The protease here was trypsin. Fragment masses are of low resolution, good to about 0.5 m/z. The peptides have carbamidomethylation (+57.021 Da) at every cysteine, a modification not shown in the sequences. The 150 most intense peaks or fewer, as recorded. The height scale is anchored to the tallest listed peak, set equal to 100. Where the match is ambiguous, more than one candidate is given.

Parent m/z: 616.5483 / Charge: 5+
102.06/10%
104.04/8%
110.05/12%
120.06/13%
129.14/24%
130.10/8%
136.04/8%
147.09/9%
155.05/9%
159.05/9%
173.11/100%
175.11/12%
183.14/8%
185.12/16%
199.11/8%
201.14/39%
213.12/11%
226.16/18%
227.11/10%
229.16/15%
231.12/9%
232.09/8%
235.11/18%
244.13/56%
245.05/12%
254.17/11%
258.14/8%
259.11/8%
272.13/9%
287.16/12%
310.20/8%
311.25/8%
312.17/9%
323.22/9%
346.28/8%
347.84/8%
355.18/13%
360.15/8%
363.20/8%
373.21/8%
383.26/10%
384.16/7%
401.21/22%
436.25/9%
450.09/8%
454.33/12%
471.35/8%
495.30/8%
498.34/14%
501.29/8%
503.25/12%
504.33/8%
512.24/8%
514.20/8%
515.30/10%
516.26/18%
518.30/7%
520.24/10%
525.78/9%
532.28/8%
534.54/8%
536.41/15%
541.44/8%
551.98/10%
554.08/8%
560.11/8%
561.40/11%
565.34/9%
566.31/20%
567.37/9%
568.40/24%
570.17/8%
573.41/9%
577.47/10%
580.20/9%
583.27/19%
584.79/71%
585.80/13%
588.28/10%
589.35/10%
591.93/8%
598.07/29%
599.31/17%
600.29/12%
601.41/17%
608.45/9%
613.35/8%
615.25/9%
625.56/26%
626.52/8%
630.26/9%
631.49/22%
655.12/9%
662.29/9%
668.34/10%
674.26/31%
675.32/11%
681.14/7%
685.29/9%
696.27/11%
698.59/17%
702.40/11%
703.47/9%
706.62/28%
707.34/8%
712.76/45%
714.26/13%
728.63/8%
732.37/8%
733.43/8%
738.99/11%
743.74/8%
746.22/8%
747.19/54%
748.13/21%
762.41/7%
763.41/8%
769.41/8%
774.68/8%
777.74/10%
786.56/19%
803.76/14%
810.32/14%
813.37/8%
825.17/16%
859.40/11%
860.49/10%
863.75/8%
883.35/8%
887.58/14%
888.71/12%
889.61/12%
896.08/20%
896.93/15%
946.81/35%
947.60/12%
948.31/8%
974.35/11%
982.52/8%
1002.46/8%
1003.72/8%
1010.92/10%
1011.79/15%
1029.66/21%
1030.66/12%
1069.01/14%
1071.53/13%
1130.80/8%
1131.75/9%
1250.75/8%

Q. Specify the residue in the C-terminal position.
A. Lysine, symbol K.

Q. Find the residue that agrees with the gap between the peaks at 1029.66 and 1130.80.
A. Delta = 101.14; match: threonine (T) (residue mass 101.05).

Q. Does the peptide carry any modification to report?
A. None to report.

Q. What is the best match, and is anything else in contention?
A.
1. SIATVEMVIDGATGQLPHKTPPRIPPKPK 0.99

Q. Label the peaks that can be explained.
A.
104.04: M immonium
110.05: H immonium
147.09: y1
173.11: a2
183.14: b2-H2O
201.14: b2
244.13: y2
254.17: b3-H2O
272.13: b3
355.18: b4-H2O or y3-NH3
373.21: b4
566.31: y5
567.37: y5 iso1
583.27: b6-H2O
601.41: b6
674.26: y19³⁺
712.76: y20³⁺
732.37: b7
747.19: y13²⁺
803.76: y14²⁺
813.37: b8-H2O
896.08: y16²⁺
946.81: y17²⁺
1010.92: y19²⁺
1029.66: y9
1030.66: y9 iso1
1130.80: y10

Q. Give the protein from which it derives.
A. Titin (Ttn, A2ASS6), residues 233 to 261.

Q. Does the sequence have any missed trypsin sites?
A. The count is 2, after K19 and R23.

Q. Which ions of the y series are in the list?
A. y1, y2, y5, y9, y10, y13, y14, y16, y17, y19 and y20.

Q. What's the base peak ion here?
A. The ion a2 gives the peak at m/z 173.11; it corresponds to the first 2 residues (SI), charge 1+, minus CO.